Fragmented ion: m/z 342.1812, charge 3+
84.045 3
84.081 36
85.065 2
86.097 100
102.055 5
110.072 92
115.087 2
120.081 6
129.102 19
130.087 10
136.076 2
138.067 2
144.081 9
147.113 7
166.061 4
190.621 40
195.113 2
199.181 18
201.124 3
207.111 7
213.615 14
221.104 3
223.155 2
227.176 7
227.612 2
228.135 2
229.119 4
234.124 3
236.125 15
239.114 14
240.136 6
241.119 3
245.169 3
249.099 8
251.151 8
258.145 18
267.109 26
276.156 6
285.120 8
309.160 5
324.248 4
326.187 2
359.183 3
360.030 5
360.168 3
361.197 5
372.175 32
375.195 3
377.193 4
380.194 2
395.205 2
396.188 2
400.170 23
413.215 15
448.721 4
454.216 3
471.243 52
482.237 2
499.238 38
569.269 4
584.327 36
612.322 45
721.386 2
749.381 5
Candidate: [Acetyl]-ITN[Deamidated]VLM[Oxidation]FK
P(correct): 0.90
Modified residues: acetylation on the N-terminus, deamidation on N3 and oxidation on M6 | Molecular formula: C47H77N9O14S | Matched intensity: 37% | Neutral mass: 1023.522 Da | Residues whose order the peaks leave open: I1-N3, M6-F7
Explained peaks:
84.045 3 ?
84.081 36 Imm-K-NH3
85.065 2 ?
86.097 100 Imm-L/I
102.055 5 ?
110.072 92 ?
115.087 2 ?
120.081 6 Imm-F
129.102 19 y1-H2O
130.087 10 y1-NH3
136.076 2 ?
138.067 2 ?
144.081 9 ?
147.113 7 y1
166.061 4 ?
190.621 40 ?
195.113 2 ?
199.181 18 ?
201.124 3 ?
207.111 7 ?
213.615 14 ?
221.104 3 ?
223.155 2 ?
227.176 7 ?
227.612 2 ?
228.135 2 ?
229.119 4 ?
234.124 3 ?
236.125 15 ?
239.114 14 ?
240.136 6 ?
241.119 3 ?
245.169 3 ?
249.099 8 ?
251.151 8 ?
258.145 18 ?
267.109 26 ?
276.156 6 ?
285.120 8 ?
309.160 5 ?
324.248 4 ?
326.187 2 ?
359.183 3 ?
360.030 5 ?
360.168 3 ?
361.197 5 ?
372.175 32 b3
375.195 3 ?
377.193 4 ?
380.194 2 ?
395.205 2 ?
396.188 2 ?
400.170 23 ?
413.215 15 ?
448.721 4 ?
454.216 3 b4-NH3
471.243 52 b4
482.237 2 ?
499.238 38 ?
569.269 4 ?
584.327 36 b5
612.322 45 ?
721.386 2 ?
749.381 5 ?

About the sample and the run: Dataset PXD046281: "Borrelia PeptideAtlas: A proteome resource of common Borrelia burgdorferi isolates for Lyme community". Species sampled: Borreliella burgdorferi. The sample: run type: fraction series; strain: B31-5A4; extract: total proteome, high pH reversed-phase fractionation; fraction: fraction 9.